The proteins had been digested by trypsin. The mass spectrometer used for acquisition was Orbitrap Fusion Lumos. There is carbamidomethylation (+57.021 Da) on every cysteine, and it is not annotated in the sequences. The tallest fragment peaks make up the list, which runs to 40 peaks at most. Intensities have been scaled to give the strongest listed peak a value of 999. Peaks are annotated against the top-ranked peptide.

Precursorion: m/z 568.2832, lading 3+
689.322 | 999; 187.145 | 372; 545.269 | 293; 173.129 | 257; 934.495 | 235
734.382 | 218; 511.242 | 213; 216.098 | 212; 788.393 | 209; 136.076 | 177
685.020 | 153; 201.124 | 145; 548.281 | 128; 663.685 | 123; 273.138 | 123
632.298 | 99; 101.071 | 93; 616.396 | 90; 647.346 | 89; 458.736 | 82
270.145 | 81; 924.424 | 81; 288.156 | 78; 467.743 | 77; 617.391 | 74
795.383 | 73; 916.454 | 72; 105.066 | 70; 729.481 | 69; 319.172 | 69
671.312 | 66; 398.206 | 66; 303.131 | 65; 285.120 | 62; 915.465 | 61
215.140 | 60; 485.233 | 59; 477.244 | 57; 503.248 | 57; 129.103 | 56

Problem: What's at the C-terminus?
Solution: Arginine, i.e. R.

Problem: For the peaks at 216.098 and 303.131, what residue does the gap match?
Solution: The gap amounts to 87.033; the matching residue is serine (S) at residue mass 87.032.

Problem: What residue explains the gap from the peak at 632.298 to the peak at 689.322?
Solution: The gap equals 57.024 and corresponds to glycine (G), which has a residue mass of 57.021.

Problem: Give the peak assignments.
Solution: 319.172 y3 +SGR, 545.269 y5 +PE, 273.138 y5++, 632.298 y6 +S, 689.322 y7 +G, 788.393 y8 +V, 916.454 y9 +Q, 216.098 b2 +SQ, 303.131 b3 +S, 503.248 b5 +LS, 915.465 b9, 671.312 y7-H2O, 285.120 b3-H2O, 398.206 b4-H2O, 485.233 b5-H2O, 173.129 internal-SL-CO, 201.124 internal-SL, 270.145 internal-SLS-H2O, 288.156 internal-SLS, 101.071 Q immonium

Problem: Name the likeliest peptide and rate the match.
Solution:
  SQSLSIGNQVGSPESGR - 99%

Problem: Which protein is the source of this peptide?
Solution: Acrosin-binding protein (ACRBP, Q8NEB7), residues 411 to 427.

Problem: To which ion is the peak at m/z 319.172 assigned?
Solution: Ion y3 is the peak at m/z 319.172: the last 3 residues (SGR), charge 1+.

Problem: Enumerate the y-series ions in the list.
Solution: y3, y5, y6, y7, y8 and y9.